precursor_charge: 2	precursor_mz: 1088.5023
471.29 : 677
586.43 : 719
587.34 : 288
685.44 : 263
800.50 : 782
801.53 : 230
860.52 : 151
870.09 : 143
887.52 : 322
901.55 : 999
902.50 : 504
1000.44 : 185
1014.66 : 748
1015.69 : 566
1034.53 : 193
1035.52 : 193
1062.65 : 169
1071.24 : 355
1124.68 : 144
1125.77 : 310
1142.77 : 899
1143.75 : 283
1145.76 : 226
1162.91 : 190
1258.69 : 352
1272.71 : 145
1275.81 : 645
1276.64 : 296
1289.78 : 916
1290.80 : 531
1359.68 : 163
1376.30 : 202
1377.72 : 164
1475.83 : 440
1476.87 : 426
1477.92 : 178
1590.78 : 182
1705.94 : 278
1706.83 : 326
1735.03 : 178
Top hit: NVDDQEWFQLTDVDGPAAR (99%)
Mods: none; Cleavages seen: 9 of 18; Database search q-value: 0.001; Protein: Kelch repeat-containing protein (ACA1_233440, L8H3E5); Residues: 320-338; Species: Acanthamoeba castellanii; Peptide ends: one end was not made by the enzyme
Assignments:
* 471.29 = y5
* 586.43 = y6
* 587.34 = y6 M+1
* 685.44 = y7
* 800.50 = y8
* 801.53 = y8 M+1
* 887.52 = b7
* 901.55 = y9
* 902.50 = y9 M+1
* 1014.66 = y10
* 1015.69 = y10 M+1
* 1034.53 = b8
* 1124.68 = y11-18
* 1142.77 = y11
* 1143.75 = y11 M+1
* 1258.69 = b10-17
* 1272.71 = y12-17
* 1275.81 = b10
* 1276.64 = b10 M+1
* 1289.78 = y12
* 1290.80 = y12 M+1
* 1359.68 = b11-17
* 1475.83 = y13
* 1476.87 = y13 M+1
* 1590.78 = b13
* 1705.94 = b14
* 1706.83 = b14 M+1

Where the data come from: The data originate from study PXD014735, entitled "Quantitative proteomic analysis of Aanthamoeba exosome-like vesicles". The material is from Acanthamoeba castellanii. Proteins were digested with trypsin. Instrument used: LTQ Orbitrap. Fragmentation used: CID. MS2 resolution: low (0.5 m/z tolerance).